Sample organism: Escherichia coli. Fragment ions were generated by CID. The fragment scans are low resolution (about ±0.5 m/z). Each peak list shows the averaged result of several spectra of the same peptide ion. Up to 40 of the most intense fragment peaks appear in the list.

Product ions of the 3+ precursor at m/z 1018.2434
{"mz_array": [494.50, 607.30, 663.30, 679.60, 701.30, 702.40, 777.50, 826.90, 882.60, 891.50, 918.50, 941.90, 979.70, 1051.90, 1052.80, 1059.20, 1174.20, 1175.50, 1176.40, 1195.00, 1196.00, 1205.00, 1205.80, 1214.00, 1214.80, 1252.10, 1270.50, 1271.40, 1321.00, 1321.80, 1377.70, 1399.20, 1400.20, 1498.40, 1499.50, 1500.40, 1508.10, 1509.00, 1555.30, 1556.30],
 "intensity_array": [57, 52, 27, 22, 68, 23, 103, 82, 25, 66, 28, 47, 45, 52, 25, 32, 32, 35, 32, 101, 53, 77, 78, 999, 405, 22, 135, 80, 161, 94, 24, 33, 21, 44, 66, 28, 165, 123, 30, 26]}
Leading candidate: NAIITLPFTLTSILFIQTLSPMVISYR
How sure: 60%
Assignments: y21^2+ = 1214.00 | y22^2+ = 1270.50 | y23^2+ = 1321.00 | y24^2+ = 1377.70